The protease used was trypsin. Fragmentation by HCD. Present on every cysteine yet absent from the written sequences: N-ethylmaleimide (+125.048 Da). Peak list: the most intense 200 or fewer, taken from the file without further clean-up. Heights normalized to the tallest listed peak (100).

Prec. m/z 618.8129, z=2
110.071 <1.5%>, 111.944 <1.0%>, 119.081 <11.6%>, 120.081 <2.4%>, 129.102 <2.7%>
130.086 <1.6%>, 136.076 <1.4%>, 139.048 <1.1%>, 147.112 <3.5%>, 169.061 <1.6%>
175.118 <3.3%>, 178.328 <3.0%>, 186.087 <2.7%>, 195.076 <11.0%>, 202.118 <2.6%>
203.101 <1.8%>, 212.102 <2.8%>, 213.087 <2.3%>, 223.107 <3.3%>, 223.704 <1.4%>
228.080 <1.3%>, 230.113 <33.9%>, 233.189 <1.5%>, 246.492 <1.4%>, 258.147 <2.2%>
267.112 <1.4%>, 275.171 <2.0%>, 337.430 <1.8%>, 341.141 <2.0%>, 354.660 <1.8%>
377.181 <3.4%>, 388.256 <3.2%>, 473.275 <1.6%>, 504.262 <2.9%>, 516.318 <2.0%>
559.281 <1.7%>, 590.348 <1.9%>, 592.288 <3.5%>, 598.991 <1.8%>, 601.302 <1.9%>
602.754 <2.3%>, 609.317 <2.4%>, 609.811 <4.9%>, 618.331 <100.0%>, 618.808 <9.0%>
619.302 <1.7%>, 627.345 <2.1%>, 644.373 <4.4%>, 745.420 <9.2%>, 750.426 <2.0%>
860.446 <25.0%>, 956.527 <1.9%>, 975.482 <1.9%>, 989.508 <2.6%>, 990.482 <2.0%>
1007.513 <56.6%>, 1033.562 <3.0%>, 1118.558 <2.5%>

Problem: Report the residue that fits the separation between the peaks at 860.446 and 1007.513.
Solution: Peak-to-peak difference 147.067; matches phenylalanine (F), residue mass 147.068.

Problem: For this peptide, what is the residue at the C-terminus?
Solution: Lysine, symbol K.

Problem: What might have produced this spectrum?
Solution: TQFDTQQLQK, 99%

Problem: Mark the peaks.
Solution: 120.08 = Imm-F, 129.10 = y1-H2O, 130.09 = y1-NH3, 147.11 = y1, 202.12 = a2, 212.10 = b2-H2O, 213.09 = b2-NH3, 230.11 = b2, 258.15 = y2-NH3, 275.17 = y2, 377.18 = b3, 388.26 = y3, 504.26 = y8++, 516.32 = y4, 559.28 = y9-H2O++, 609.81 = parent-H2O++, 627.35 = y5-NH3, 644.37 = y5, 745.42 = y6, 860.45 = y7, 989.51 = y8-H2O, 990.48 = y8-NH3, 1007.51 = y8

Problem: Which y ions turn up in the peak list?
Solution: y1, y2, y3, y4, y5, y6, y7 and y8.

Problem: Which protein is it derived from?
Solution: serine--tRNA ligase (RHTO0S_05e07316g, A0A061B197, Rhodotorula toruloides), residues 46 to 55 (shared; other genes: 2).

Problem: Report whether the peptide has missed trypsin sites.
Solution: Count: 0.

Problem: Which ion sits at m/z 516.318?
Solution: m/z 516.318 is identified as y4, representing the last 4 residues (QLQK), charge 1+.